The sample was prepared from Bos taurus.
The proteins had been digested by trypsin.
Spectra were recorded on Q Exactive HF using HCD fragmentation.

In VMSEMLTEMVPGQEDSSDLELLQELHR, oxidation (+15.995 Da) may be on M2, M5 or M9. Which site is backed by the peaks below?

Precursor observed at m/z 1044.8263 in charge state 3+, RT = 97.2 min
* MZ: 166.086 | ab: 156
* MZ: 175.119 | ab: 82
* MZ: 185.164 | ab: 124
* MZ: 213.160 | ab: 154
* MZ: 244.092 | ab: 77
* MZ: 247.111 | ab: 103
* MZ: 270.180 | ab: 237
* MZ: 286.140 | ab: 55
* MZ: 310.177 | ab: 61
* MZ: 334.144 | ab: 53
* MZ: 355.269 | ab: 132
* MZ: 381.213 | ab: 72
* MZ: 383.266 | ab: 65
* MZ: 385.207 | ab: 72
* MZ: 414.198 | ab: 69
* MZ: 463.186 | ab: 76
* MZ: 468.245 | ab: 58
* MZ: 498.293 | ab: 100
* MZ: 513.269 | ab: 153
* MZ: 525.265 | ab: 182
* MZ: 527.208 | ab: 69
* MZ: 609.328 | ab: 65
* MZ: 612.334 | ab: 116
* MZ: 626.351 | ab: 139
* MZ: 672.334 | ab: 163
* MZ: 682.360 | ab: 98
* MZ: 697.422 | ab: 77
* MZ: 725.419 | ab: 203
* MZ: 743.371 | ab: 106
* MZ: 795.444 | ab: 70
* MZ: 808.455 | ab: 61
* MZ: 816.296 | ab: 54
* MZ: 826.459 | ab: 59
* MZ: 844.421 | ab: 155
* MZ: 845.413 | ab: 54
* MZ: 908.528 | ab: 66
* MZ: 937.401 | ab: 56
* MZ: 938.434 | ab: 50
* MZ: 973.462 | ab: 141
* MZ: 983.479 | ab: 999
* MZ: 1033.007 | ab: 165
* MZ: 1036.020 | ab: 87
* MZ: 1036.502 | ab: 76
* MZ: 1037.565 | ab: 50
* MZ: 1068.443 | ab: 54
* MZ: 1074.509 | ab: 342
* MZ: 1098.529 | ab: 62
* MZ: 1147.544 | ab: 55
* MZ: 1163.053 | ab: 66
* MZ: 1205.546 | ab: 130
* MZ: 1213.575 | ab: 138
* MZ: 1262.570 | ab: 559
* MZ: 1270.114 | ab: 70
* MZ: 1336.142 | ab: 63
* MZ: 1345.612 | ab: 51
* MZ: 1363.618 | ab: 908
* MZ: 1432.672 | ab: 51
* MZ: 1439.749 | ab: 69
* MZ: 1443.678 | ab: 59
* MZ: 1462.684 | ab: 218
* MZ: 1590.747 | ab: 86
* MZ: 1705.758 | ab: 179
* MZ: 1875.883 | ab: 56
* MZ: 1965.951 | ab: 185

The modification must be on M2, not on M5, to fit b2 at 247.111, b4 at 463.186 and y25²⁺ at 1443.678. The signal assigned to b2 at 247.111, b4 at 463.186 and y21²⁺ at 1213.575 is compatible with M2 and not with M9. The modification is assigned to M2: VM(+15.99)SEMLTEMVPGQEDSSDLELLQELHR.

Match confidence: 0.99
Peak annotations: 175.119 -> y1 | 247.111 -> b2 | 334.144 -> b3 | 463.186 -> b4 | 527.208 -> int(PGQED) | 682.360 -> y5 | 795.444 -> y6 | 908.528 -> y7 | 937.401 -> b8 | 983.479 -> y17²⁺ | 1033.007 -> y18²⁺ | 1037.565 -> y8 | 1068.443 -> b9 | 1098.529 -> y19²⁺ | 1163.053 -> y20²⁺ | 1213.575 -> y21²⁺ | 1270.114 -> y22²⁺ | 1439.749 -> y12 | 1443.678 -> y25²⁺ | 1965.951 -> y17